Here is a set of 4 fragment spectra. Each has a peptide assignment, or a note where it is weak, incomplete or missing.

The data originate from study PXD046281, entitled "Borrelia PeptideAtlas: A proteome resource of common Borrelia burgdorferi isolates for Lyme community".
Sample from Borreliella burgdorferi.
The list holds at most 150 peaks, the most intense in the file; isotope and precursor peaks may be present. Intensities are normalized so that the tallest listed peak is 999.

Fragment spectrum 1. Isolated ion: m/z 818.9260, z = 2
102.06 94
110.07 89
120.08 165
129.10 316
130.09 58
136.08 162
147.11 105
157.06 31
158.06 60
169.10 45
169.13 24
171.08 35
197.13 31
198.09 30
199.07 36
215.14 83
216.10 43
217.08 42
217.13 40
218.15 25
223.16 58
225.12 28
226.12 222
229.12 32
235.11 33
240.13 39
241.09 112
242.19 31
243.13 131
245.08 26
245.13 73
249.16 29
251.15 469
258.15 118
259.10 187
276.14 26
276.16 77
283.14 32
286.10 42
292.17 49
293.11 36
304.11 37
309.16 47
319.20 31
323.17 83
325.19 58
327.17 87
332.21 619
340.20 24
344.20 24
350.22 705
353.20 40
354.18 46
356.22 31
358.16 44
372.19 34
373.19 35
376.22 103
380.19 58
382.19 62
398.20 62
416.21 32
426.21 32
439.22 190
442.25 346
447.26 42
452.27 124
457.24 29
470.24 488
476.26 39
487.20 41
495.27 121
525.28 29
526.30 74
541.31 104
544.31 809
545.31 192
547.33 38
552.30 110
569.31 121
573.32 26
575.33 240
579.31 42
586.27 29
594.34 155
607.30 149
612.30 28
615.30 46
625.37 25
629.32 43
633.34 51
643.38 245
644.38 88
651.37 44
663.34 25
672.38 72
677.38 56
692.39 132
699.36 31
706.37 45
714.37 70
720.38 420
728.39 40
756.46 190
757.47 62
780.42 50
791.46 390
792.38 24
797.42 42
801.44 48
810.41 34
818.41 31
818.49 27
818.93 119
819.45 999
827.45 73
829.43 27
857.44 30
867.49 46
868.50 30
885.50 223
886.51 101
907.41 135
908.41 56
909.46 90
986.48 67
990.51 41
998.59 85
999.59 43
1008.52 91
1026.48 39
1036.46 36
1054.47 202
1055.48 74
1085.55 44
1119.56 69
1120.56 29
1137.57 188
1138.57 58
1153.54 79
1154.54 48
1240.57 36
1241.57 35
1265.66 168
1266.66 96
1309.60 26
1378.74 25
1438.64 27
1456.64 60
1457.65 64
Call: [Acetyl]-N[Deamidated]TLKEVEEVLYEK, probability 90%
Monoisotopic mass: 1635.8243 Da | Stretches of unproven order: N1-T2
Labelled peaks:
immonium E	102.06
y(1)-H2O	129.10
y(1)-NH3	130.09
immonium Y	136.08
y(1)	147.11
y(2)-H2O	258.15
y(2)	276.16
y(3)	439.22
y(4)	552.30
y(10)++	633.34
y(5)	651.37
b(6)	728.39
y(6)	780.42
precursor-NH3++	810.41
precursor++	818.93
a(7)	829.43
b(7)	857.44
y(7)	909.46
b(8)	986.48
y(8)-H2O	990.51
y(8)	1008.52
b(9)	1085.55
y(9)-H2O	1119.56
y(9)-H2O 13C	1120.56
y(9)	1137.57
y(9) 13C	1138.57
y(10)	1265.66
y(10) 13C	1266.66
y(11)	1378.74

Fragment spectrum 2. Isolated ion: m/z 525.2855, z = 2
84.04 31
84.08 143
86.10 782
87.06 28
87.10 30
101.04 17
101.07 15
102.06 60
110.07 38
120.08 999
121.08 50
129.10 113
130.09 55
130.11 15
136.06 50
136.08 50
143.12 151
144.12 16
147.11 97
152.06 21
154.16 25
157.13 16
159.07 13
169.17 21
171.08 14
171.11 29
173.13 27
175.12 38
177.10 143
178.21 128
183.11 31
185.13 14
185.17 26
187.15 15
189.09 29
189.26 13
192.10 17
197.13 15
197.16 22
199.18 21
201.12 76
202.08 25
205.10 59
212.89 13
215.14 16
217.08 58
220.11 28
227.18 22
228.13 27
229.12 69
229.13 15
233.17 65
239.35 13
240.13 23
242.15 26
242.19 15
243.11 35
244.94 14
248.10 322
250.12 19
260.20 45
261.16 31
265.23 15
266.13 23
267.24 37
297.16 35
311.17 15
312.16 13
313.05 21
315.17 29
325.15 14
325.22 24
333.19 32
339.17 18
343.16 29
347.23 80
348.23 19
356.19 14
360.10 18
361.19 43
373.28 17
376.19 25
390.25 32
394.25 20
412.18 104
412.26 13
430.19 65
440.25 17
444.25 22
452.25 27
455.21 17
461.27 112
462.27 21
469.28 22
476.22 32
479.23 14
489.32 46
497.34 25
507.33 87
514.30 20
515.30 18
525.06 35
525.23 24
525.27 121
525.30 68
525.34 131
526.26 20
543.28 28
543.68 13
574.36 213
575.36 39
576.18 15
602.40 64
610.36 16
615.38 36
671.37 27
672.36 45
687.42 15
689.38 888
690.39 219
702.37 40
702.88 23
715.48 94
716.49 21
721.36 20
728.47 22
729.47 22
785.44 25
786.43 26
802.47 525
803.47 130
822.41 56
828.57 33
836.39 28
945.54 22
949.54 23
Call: [Acetyl]-GFIDINSIK picked at isotope +1, probability 90%
Monoisotopic mass: 1047.5601 Da | Stretches of unproven order: none
Labelled peaks:
immonium K-NH3	84.08
immonium L/I	86.10
immonium N	87.06
immonium L/I 13C	87.10
immonium F	120.08
immonium F 13C	121.08
y(1)-H2O	129.10
y(1)-NH3	130.09
y(1)-H2O 13C	130.11
y(1)	147.11
int. SI-CO	173.13
int. SI-H2O	183.11
int. SI	201.12
int. NS	202.08
int. IN	228.13
int. ID	229.12
int. FI-CO	233.17
y(2)-H2O	242.19
y(2)	260.20
int. FI	261.16
int. INS-H2O	297.16
int. INS	315.17
int. DIN	343.16
y(3)	347.23
y(3) 13C	348.23
int. FID	376.19
int. DINS	430.19
y(4)-NH3	444.25
y(4)	461.27
y(4) 13C	462.27
y(5)	574.36
y(5) 13C	575.36
y(6)-H2O	671.37
y(6)-NH3	672.36
y(6)	689.38
y(6) 13C	690.39
y(7)-NH3	785.44
y(7)-NH3 13C	786.43
y(7)	802.47
y(7) 13C	803.47
y(8)	949.54

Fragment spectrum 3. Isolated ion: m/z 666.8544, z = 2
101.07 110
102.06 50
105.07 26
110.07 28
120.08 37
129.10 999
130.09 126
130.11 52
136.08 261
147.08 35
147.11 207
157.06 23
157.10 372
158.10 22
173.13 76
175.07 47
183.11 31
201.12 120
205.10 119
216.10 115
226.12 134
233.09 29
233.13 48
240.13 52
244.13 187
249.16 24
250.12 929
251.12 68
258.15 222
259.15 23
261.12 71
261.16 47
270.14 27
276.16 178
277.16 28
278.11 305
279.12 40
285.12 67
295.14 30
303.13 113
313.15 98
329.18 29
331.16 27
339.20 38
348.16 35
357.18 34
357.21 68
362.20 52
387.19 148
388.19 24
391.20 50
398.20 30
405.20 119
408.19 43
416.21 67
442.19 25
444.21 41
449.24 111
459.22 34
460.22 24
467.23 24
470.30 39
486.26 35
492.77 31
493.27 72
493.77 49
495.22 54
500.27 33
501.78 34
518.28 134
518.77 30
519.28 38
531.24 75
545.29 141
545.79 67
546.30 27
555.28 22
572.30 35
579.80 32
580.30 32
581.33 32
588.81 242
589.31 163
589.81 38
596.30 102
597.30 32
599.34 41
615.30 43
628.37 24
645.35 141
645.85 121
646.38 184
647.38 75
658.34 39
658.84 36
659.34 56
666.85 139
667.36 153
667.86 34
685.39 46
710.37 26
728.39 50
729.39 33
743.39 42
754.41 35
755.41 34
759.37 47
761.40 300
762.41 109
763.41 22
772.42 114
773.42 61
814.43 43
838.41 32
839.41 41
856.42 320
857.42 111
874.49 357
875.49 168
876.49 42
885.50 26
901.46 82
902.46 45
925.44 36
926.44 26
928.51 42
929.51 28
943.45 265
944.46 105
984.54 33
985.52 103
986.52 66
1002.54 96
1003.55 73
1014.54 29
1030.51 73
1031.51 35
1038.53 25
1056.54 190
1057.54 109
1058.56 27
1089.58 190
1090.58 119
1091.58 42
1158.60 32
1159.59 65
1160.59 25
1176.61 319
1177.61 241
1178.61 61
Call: [Acetyl]-ISSQLDKIEEK picked at isotope +1, probability 90%
Monoisotopic mass: 1330.6980 Da | Stretches of unproven order: none
Labelled peaks:
immonium Q	101.07
immonium E	102.06
y(1)-H2O	129.10
y(1)-NH3	130.09
y(1)-H2O 13C	130.11
y(1)	147.11
y(2)-H2O	258.15
y(2)-H2O 13C	259.15
y(2)	276.16
y(2) 13C	277.16
int. SSQ-H2O	285.12
int. SSQ	303.13
int. SQL	329.18
int. QLD	357.18
int. LDK	357.21
y(3)-H2O	387.19
y(3)-H2O 13C	388.19
y(3)	405.20
int. SSQL	416.21
int. SQLD	444.21
int. LDKI	470.30
int. DKIE	486.26
y(8)-H2O++	492.77
y(8)-NH3++	493.27
y(8)-NH3++ 13C	493.77
y(4)-H2O	500.27
y(8)++	501.78
y(4)	518.28
y(4) 13C	519.28
y(9)++	545.29
y(9)++ 13C	545.79
y(9)++ 13C2	546.30
y(10)-H2O++	579.80
y(10)-H2O++ 13C	580.30
y(10)++	588.81
y(10)++ 13C	589.31
y(10)++ 13C2	589.81
y(5)-H2O	628.37
y(5)	646.38
y(5) 13C	647.38
y(6)-H2O	743.39
y(6)	761.40
y(6) 13C	762.41
y(6) 13C2	763.41
b(7)	814.43
y(7)	874.49
y(7) 13C	875.49
y(7) 13C2	876.49
y(8)-H2O	984.54
y(8)-NH3	985.52
y(8)-NH3 13C	986.52
y(8)	1002.54
y(8) 13C	1003.55
y(9)	1089.58
y(9) 13C	1090.58
y(9) 13C2	1091.58
y(10)-H2O	1158.60
y(10)-NH3	1159.59
y(10)-NH3 13C	1160.59
y(10)	1176.61
y(10) 13C	1177.61
y(10) 13C2	1178.61

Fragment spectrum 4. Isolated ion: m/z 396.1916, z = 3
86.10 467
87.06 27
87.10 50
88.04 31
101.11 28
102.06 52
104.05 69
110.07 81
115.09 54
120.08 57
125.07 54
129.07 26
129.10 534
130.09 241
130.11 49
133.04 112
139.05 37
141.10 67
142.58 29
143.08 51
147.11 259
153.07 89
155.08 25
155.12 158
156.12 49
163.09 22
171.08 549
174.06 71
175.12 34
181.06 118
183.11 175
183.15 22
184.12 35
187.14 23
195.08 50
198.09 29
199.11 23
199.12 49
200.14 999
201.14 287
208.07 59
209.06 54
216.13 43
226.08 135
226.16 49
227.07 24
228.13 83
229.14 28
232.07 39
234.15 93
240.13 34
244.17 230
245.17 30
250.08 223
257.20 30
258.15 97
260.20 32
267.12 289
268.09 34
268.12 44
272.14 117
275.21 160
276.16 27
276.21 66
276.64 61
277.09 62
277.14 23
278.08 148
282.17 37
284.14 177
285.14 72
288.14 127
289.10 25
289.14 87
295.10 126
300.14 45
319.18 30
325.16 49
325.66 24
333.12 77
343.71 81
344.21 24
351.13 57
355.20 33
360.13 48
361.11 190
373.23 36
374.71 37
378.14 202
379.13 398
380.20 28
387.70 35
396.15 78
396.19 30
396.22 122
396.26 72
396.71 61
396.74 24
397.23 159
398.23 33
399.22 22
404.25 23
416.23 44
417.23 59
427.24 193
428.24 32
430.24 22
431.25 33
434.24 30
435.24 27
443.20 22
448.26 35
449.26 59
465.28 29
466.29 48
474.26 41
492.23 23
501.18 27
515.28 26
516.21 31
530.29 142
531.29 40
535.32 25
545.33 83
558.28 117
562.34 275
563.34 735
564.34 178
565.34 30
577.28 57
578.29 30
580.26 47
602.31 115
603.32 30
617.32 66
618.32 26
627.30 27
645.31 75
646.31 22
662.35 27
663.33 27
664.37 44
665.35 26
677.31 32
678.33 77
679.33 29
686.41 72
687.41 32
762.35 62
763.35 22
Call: not identified